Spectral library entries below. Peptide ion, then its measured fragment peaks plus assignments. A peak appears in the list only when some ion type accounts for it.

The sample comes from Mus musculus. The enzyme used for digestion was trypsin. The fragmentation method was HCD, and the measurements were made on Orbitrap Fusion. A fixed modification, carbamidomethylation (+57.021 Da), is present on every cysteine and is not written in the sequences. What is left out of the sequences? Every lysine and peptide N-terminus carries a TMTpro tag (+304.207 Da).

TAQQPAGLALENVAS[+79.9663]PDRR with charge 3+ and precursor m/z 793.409
112.087; 3.42 [imm(R-NH3)] | 166.113; 4.15 [y2²⁺] | 169.097; 3.91 [int. PA] | 175.119; 18.19 [y1] | 185.129; 2.43 [int. LA] | 226.118; 12.93 [int. QP] | 272.154; 5.33 [y4²⁺] | 305.214; 3.15 [tag ion] |
306.665; 4.91 [y5-H3PO4²⁺] | 313.209; 5.41 [y2-H2O] | 314.193; 2.40 [y2-NH3] | 331.220; 19.61 [y2] | 339.203; 3.47 [int. PAGL] | 342.183; 2.93 [y6-H3PO4²⁺] | 406.261; 6.48 [b1] | 410.240; 3.29 [int. PAGLA] |
448.739; 9.20 [y8-H3PO4²⁺] | 477.300; 9.85 [b2] | 525.289; 3.21 [y4-H2O] | 543.301; 4.02 [y4] | 569.802; 2.97 [y10-H3PO4²⁺] | 605.361; 22.55 [b3] | 612.322; 4.13 [y5-H3PO4] | 683.358; 5.45 [y6-H3PO4] |
690.376; 3.44 [y13-H3PO4²⁺] | 705.422; 3.80 [a4] | 733.417; 54.71 [b4] | 760.752; 100.00 [parent-H3PO4³⁺] | 774.420; 7.65 [y15-H3PO4²⁺] | 774.922; 8.12 [y15-H3PO4²⁺+i] | 896.472; 5.01 [y8-H3PO4] | 901.505; 4.73 [b6] |
958.528; 12.79 [b7] | 1025.514; 7.63 [y9-H3PO4] | 1071.604; 5.11 [b8] | 1138.597; 3.21 [y10-H3PO4] | 1142.651; 5.24 [b9] | 1209.641; 3.24 [y11-H3PO4] | 1210.638; 3.50 [y11-H3PO4+i] | 1255.729; 2.67 [b10] |
1379.745; 2.58 [y13-H3PO4] | 1384.787; 2.37 [b11] | 1547.831; 3.69 [y15-H3PO4]
Certainty: 99%

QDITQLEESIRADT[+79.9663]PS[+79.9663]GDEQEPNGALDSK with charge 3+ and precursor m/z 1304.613
305.215; 8.94 [tag ion] | 433.275; 13.27 [b1] | 451.321; 20.07 [y1] | 538.352; 63.95 [y2] | 548.301; 26.58 [b2] | 653.380; 12.75 [y3] | 661.386; 10.78 [b3] | 762.430; 9.33 [b4] |
766.465; 10.60 [y4] | 809.442; 12.31 [b11²⁺] | 809.943; 14.15 [b11²⁺+i] | 890.499; 16.12 [b5] | 894.522; 74.33 [y6] | 902.474; 37.25 [b13²⁺] | 943.993; 100.00 [b14-H3PO4²⁺] | 1132.611; 8.56 [b7] |
1162.043; 11.74 [b18-H3PO4²⁺] | 1886.978; 8.07 [b14-H3PO4] | 1887.980; 13.66 [b14-H3PO4+i]
Certainty: 99%